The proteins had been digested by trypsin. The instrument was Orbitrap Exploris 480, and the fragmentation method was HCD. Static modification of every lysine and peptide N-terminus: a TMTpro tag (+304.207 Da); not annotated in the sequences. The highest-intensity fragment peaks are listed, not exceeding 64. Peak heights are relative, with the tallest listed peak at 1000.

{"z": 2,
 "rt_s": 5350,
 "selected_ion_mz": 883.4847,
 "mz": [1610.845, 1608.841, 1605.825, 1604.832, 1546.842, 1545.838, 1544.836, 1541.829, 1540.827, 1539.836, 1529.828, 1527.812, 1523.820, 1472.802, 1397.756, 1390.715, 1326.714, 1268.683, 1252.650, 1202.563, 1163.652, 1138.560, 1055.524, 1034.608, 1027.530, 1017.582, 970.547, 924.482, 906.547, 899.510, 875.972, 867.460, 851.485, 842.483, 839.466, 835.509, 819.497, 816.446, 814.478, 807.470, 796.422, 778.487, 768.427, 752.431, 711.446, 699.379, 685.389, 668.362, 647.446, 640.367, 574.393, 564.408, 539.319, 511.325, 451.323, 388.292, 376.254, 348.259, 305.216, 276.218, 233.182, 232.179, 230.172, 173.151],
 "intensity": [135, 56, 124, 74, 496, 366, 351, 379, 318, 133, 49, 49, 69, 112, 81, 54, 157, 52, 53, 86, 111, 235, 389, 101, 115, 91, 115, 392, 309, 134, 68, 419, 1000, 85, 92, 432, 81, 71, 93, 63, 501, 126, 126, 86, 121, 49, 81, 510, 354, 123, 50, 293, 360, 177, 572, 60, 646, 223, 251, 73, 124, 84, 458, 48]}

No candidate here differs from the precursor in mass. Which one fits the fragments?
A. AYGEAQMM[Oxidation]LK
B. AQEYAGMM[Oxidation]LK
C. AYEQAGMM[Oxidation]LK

Option C. How many b and y ions match? 12 for A, 13 for B and 15 for C.

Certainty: 0.99
Peaks accounted for: tag ion 305.216; a1+ 348.259; b1+ 376.254; y1+ 451.323; a2+ 511.325; b2+ 539.319; y2+ 564.408; a3+ 640.367; y3-CH4SO+ 647.446; b3+ 668.362; y3+ 711.446; a4+ 768.427; y4-CH4SO+ 778.487; b4+ 796.422; y5-CH4SO+ 835.509; a5+ 839.466; y4+ 842.483; prec-CH4SO++ 851.485; b5+ 867.460; y5+ 899.510; y6-CH4SO+ 906.547; b6+ 924.482; y6+ 970.547; a7+ 1027.530; y7-CH4SO+ 1034.608; b7+ 1055.524; b8-CH4SO+ 1138.560; y8-CH4SO+ 1163.652; b8+ 1202.563; y9-CH4SO+ 1326.714; y9+ 1390.715